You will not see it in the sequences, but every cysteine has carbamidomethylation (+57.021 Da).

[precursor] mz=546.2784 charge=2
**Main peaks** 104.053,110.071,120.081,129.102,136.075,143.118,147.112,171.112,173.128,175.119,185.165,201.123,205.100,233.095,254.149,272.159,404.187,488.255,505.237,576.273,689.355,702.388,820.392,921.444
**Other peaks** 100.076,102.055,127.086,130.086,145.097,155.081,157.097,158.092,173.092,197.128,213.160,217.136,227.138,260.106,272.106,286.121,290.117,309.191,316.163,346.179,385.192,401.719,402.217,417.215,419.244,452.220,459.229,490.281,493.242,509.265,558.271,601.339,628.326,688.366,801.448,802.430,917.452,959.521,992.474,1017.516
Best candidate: VATMLATGGN[Deamidated]R [0.99]
Molecular formula: C44H78N14O16S; Calculated mass: 1090.5441 Da; Error: -1.7 ppm; Share of listed intensity explained: 58%
Peak identities:
* 175.12 = y1
* 404.19 = y4
* 505.24 = y5
* 576.27 = y6
* 689.36 = y7
* 820.39 = y8
* 921.44 = y9
* 992.47 = y10
* 171.11 = b2
* 272.16 = b3
* 688.37 = b7
* 158.09 = y1-17
* 452.22 = y9-18^2
* 254.15 = b3-18
* 385.19 = b4-18
* 143.12 = a2
* 145.10 = internal AT-28
* 155.08 = internal AT-18
* 173.09 = internal AT
* 205.10 = internal TM-28
* 233.10 = internal TM
* 346.18 = internal TML
* 417.22 = internal ATML
* 104.05 = imm(M)

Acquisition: The specimen is from Homo sapiens. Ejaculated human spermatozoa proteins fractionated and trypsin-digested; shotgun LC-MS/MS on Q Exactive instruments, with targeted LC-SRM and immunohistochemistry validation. Conditions of this sample: material: ejaculated spermatozoa. Peptides were generated by digestion with trypsin. Precursors were fragmented using HCD.